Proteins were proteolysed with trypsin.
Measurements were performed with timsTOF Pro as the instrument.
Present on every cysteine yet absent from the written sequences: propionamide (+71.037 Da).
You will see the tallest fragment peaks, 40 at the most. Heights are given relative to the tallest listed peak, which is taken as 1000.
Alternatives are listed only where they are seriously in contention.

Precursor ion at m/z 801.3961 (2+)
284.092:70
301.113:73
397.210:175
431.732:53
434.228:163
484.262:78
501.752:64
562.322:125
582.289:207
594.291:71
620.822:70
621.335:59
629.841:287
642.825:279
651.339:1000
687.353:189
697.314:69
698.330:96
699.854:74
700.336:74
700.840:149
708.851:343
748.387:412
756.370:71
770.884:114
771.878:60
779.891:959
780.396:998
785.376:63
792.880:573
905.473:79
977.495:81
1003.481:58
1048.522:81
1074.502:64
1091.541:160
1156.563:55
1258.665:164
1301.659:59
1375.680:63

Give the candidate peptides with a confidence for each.
* GQDPLADR(cit)GEKDTAK 90%

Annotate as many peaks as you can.
m/z 284.092: b3-NH3+
m/z 301.113: b3+
m/z 397.210: DPLA internal
m/z 434.228: y4+
m/z 501.752: y9-H2O++
m/z 562.322: y5+
m/z 582.289: b6+
m/z 594.291: y11-NH3++
m/z 642.825: y12-NH3++
m/z 651.339: y12++
m/z 697.314: b7+
m/z 699.854: y13-H2O++
m/z 700.336: y13-NH3++
m/z 708.851: y13++
m/z 748.387: y7+
m/z 792.880: p-NH3++
m/z 905.473: y8+
m/z 1003.481: y9-NH3+
m/z 1074.502: y10-NH3+
m/z 1091.541: y10+
m/z 1301.659: y12+